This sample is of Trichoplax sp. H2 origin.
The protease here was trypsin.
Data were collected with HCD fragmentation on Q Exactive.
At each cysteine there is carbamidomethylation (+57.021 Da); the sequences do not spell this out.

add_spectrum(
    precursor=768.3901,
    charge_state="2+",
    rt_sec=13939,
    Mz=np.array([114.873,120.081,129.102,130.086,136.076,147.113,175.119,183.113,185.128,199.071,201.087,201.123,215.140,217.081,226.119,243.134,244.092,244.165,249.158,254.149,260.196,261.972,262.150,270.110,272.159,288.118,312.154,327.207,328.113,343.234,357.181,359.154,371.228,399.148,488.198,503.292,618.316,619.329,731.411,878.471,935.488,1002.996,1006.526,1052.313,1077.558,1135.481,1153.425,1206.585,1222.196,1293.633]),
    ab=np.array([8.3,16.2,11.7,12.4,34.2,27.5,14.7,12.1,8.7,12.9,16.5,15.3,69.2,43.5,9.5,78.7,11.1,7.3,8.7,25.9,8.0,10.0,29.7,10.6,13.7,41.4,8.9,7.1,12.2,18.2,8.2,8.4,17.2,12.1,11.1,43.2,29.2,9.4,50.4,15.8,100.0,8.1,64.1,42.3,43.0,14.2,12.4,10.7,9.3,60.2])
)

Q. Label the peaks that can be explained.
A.
175.119	y1 +R
262.150	y2 +S
503.292	y4 +QI
618.316	y5 +D
731.411	y6 +L
878.471	y7 +F
935.488	y8 +G
1006.526	y9 +A
1077.558	y10 +A
1293.633	y12 +SE
243.134	b2 +IE
312.154	b3-18
215.140	a2
183.113	int(IS-18)
199.071	int(ES-18)
201.087	int(EA)
201.123	int(IS)
217.081	int(ES)
244.092	int(DQ)
270.110	int(SEA-18)
288.118	int(SEA)
359.154	int(SEAA)
120.081	imm F

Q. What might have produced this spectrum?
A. IESEAAGFLDQISR
Confidence: high, 99%
Alternative assignments: none

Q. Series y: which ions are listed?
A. y1, y2, y4, y5, y6, y7, y8, y9, y10 and y12.